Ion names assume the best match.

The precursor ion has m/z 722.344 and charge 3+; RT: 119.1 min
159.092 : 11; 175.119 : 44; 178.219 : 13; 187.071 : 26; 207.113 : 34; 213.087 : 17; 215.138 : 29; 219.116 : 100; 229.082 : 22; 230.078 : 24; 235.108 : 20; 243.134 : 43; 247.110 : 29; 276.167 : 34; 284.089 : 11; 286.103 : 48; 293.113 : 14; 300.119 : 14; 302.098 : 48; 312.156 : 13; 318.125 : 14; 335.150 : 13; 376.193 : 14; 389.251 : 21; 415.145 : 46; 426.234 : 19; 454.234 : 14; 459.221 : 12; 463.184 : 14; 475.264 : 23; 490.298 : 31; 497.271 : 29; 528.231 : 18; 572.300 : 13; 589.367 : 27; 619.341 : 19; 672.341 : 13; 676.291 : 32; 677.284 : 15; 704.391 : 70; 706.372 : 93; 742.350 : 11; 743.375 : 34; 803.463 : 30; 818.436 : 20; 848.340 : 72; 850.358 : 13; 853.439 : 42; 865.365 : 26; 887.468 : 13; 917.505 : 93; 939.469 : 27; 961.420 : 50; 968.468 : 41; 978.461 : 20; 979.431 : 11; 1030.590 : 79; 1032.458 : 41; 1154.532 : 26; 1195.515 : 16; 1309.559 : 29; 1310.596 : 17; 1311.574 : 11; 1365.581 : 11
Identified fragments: no assignments
Ranking: none found
Observed mass: 2164.010 Da

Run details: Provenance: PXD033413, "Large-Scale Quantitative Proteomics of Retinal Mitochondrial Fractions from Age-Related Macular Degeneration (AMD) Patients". Species: Homo sapiens. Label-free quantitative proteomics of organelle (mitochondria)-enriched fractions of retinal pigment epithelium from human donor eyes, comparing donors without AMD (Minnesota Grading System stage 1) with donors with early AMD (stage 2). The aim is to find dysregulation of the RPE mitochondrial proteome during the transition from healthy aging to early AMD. The sample: material: retinal pigment epithelium, organelle-enriched fraction; clinical group: early AMD (Minnesota Grading System stage 2). The protein sample was treated with trypsin for digestion. Acquisition was done on Orbitrap Fusion Lumos.